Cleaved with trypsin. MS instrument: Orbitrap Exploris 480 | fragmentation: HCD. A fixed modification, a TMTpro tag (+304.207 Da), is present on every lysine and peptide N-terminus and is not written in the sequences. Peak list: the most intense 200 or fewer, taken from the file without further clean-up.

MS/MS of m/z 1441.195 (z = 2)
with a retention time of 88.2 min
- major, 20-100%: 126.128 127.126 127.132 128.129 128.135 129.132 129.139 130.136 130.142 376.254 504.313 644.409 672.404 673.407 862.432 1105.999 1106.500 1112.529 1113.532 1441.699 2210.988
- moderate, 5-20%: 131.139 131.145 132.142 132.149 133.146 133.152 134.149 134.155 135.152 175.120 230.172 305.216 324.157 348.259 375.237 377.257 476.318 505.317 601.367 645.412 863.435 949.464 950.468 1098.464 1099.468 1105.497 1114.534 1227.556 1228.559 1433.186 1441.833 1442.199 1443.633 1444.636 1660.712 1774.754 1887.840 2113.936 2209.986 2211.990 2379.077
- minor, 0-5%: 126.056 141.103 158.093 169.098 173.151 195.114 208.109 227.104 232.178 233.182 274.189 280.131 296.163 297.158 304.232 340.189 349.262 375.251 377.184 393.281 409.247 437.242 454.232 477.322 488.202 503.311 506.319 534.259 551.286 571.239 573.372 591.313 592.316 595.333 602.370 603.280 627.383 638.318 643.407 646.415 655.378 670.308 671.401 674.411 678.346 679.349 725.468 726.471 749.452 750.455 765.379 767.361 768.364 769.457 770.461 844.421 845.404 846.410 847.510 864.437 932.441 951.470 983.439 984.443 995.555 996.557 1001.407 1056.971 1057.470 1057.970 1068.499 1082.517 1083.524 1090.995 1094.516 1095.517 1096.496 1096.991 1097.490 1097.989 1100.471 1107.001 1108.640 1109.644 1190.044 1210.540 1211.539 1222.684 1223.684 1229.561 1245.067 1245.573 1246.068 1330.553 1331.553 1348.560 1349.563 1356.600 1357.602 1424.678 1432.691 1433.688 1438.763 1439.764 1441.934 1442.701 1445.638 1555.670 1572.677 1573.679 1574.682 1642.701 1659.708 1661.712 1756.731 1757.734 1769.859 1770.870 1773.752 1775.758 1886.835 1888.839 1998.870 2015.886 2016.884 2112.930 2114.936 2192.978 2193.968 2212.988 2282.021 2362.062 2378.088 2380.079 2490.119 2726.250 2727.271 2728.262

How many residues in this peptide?
Residue count: 24.

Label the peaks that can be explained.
[(175.120, "y1"), (274.189, "y2"), (375.237, "y3"), (591.313, "y5"), (678.346, "y6"), (765.379, "y7"), (862.432, "y8"), (949.464, "y9"), (1112.529, "y10"), (1227.556, "y11"), (1356.600, "y12"), (1443.633, "y13"), (1572.677, "y14"), (1659.708, "y15"), (1773.752, "y16"), (1886.835, "y17"), (2015.886, "y18"), (2112.930, "y19"), (1056.971, "y19^2+"), (2209.986, "y20"), (1105.497, "y20^2+"), (376.254, "b1"), (504.313, "b2"), (601.367, "b3"), (672.404, "b4"), (769.457, "b5"), (995.555, "b7"), (1108.640, "b8"), (1222.684, "b9"), (1438.763, "b11"), (1769.859, "b14"), (158.093, "y1-17"), (844.421, "y8-18"), (845.404, "y8-17"), (932.441, "y9-17"), (1094.516, "y10-18"), (1210.540, "y11-17"), (1756.731, "y16-17"), (1998.870, "y18-17"), (2192.978, "y20-17"), (1096.496, "y20-18^2+"), (1096.991, "y20-17^2+"), (1245.067, "y23-17^2+"), (655.378, "b4-17"), (2490.119, "b21-17"), (348.259, "a1"), (476.318, "a2"), (573.372, "a3"), (644.409, "a4"), (1432.691, "prec-17^2+"), (141.103, "int PA-28"), (169.098, "int PA"), (195.114, "int PP"), (227.104, "int PE"), (297.158, "int QPA"), (324.157, "int PPE"), (340.189, "int PEL"), (437.242, "int PPEL"), (454.232, "int PELN"), (488.202, "int PSSSE"), (551.286, "int PPELN"), (638.318, "int PPELNS"), (670.308, "int PELNSE"), (305.216, "intact tag"), (126.128, "tag reporter"), (127.126, "tag reporter"), (127.132, "tag reporter"), (128.129, "tag reporter"), (128.135, "tag reporter"), (129.132, "tag reporter"), (129.139, "tag reporter"), (130.136, "tag reporter"), (130.142, "tag reporter"), (131.139, "tag reporter"), (131.145, "tag reporter"), (132.142, "tag reporter"), (132.149, "tag reporter"), (133.146, "tag reporter"), (133.152, "tag reporter"), (134.149, "tag reporter"), (134.155, "tag reporter"), (135.152, "tag reporter"), (349.262, "a1 isotope"), (377.257, "b1 isotope"), (477.322, "a2 isotope"), (505.317, "b2 isotope"), (506.319, "b2 2nd isotope"), (592.316, "y5 isotope"), (602.370, "b3 isotope"), (645.412, "a4 isotope"), (646.415, "a4 2nd isotope"), (673.407, "b4 isotope"), (674.411, "b4 2nd isotope"), (679.349, "y6 isotope"), (770.461, "b5 isotope"), (846.410, "y8-17 isotope"), (863.435, "y8 isotope"), (864.437, "y8 2nd isotope"), (950.468, "y9 isotope"), (951.470, "y9 2nd isotope"), (996.557, "b7 isotope"), (1057.470, "y19^2+ isotope"), (1057.970, "y19^2+ 2nd isotope"), (1095.517, "y10-18 isotope"), (1097.490, "y20-17^2+ isotope"), (1097.989, "y20-17^2+ 2nd isotope"), (1109.644, "b8 isotope"), (1113.532, "y10 isotope"), (1114.534, "y10 2nd isotope"), (1211.539, "y11-17 isotope"), (1223.684, "b9 isotope"), (1228.559, "y11 isotope"), (1229.561, "y11 2nd isotope"), (1245.573, "y23-17^2+ isotope"), (1246.068, "y23-17^2+ 2nd isotope"), (1357.602, "y12 isotope"), (1433.186, "prec-17^2+ isotope"), (1433.688, "prec-17^2+ 2nd isotope"), (1439.764, "b11 isotope"), (1444.636, "y13 isotope"), (1445.638, "y13 2nd isotope"), (1573.679, "y14 isotope"), (1574.682, "y14 2nd isotope"), (1660.712, "y15 isotope"), (1661.712, "y15 2nd isotope"), (1757.734, "y16-17 isotope"), (1770.870, "b14 isotope"), (1774.754, "y16 isotope"), (1775.758, "y16 2nd isotope"), (1887.840, "y17 isotope"), (1888.839, "y17 2nd isotope"), (2016.884, "y18 isotope"), (2193.968, "y20-17 isotope")]

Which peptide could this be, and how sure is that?
* AQPAPPELNSESEDYSPSSSETVR	0.99

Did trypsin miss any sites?
No missed cleavages.

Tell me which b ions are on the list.
b1, b2, b3, b4, b5, b7, b8, b9, b11 and b14.

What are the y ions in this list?
y1, y2, y3, y5, y6, y7, y8, y9, y10, y11, y12, y13, y14, y15, y16, y17, y18, y19 and y20.

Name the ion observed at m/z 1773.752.
Peak at m/z 1773.752, assigned y16: the last 16 residues (NSESEDYSPSSSETVR), charge 1+.